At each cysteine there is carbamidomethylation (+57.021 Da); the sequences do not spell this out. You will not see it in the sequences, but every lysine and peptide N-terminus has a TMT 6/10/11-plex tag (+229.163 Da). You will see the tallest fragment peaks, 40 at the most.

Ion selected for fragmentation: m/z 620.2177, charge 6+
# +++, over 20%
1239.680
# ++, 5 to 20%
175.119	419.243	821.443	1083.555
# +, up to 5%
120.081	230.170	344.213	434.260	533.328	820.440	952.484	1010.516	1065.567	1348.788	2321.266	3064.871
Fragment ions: b1 +N 344.21; cleaved tag 230.17
Best hit: NPLPPSVGVVDKKEETQPPVALKK (0.60)

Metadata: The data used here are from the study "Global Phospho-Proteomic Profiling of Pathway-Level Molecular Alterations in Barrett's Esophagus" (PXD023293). The sample under study is from Homo sapiens. Recorded for this sample: material: esophageal biopsy; multiplexed: Barrett's esophagus, paired adjacent normal and non-Barrett's control biopsies. Digestion: trypsin. Instrument of acquisition: Q Exactive HF-X. Where isotope peaks gave a fragment's charge, it was converted to its singly charged m/z.